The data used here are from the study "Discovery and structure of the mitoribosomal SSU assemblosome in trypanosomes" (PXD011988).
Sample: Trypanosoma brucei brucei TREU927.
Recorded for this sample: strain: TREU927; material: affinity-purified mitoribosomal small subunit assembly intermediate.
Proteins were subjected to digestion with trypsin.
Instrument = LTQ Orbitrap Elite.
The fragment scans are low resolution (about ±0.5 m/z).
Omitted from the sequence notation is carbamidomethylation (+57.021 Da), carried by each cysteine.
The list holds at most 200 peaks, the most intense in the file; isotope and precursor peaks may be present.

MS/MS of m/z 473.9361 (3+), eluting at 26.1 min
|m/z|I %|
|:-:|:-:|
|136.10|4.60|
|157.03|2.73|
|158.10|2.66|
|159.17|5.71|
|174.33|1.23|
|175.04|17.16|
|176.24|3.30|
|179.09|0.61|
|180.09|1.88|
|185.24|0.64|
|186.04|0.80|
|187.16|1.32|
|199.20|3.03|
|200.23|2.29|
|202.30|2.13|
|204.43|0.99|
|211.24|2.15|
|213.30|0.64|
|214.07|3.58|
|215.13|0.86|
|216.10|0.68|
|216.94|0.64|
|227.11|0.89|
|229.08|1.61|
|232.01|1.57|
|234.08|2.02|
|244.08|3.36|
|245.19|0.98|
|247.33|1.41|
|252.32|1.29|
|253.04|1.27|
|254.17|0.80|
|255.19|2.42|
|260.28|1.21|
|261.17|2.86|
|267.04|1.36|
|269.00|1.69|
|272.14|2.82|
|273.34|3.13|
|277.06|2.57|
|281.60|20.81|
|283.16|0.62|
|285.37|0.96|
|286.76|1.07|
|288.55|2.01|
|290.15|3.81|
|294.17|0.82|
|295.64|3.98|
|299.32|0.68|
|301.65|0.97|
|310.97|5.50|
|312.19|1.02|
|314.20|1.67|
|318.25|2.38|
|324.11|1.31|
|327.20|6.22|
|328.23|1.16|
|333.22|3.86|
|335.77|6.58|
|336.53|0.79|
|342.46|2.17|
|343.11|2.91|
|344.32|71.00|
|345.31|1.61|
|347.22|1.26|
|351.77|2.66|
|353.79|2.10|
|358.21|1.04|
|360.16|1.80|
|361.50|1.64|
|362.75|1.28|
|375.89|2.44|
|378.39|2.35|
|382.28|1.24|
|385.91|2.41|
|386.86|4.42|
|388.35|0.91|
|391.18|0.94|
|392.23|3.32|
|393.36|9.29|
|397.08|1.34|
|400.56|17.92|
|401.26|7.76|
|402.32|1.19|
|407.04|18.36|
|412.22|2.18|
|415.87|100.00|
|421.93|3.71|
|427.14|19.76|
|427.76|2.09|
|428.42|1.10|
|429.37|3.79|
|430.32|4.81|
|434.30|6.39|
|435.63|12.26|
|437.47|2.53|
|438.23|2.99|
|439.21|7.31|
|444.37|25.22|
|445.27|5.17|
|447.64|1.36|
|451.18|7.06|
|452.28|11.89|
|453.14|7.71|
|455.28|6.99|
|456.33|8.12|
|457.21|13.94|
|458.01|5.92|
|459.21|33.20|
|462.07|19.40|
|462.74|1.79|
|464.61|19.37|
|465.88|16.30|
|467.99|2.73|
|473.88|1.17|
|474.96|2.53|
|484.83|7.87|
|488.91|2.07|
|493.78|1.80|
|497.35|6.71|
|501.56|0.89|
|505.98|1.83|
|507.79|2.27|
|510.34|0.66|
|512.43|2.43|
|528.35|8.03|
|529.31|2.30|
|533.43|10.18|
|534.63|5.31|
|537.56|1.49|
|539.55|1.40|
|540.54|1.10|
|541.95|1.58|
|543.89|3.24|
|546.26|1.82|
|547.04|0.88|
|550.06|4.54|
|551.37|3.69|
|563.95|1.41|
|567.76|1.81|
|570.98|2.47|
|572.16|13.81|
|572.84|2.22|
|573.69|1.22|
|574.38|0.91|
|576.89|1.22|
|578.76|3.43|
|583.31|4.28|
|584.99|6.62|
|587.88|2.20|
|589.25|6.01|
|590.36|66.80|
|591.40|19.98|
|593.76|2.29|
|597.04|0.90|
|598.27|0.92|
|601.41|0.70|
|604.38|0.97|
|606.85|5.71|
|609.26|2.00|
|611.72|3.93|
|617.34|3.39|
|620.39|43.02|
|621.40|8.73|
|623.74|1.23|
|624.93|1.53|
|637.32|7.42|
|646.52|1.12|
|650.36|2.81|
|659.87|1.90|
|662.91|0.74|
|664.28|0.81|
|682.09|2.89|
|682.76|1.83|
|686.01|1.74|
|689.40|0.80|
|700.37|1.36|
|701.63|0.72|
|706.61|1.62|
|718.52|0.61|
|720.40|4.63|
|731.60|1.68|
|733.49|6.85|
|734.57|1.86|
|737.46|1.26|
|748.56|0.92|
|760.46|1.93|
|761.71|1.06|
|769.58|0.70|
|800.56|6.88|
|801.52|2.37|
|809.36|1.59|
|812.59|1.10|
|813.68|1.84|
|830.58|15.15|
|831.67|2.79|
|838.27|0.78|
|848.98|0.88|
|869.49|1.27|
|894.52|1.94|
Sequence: RGVNYPLSVSLSK
Probability correct: 0.99
Could also be: none found
Molecular formula: C63H106N18O19
Monoisotopic mass: 1418.7882 Da
Source protein: Uncharacterized protein (Tb08.28A12.190, Q57WL3)
Taxon: Trypanosoma brucei
Measured neutral mass: 1418.786 Da
Order not fixed by the main ion series: R1-N4, S10-K13
Labelled peaks: immonium Y at 136.10, b6++ at 344.32, y8-H2O++ at 407.04, y8++ at 415.87, b4+ at 427.14, y4+ at 434.30, b8++ at 444.37, b10-H2O++ at 528.35, y5+ at 533.43, b5+ at 590.36, b5+ 13C at 591.40, y6+ at 620.39, y6+ 13C at 621.40, y7+ at 733.49, y7+ 13C at 734.57, b7+ at 800.56, b7+ 13C at 801.52, y8+ at 830.58, y8+ 13C at 831.67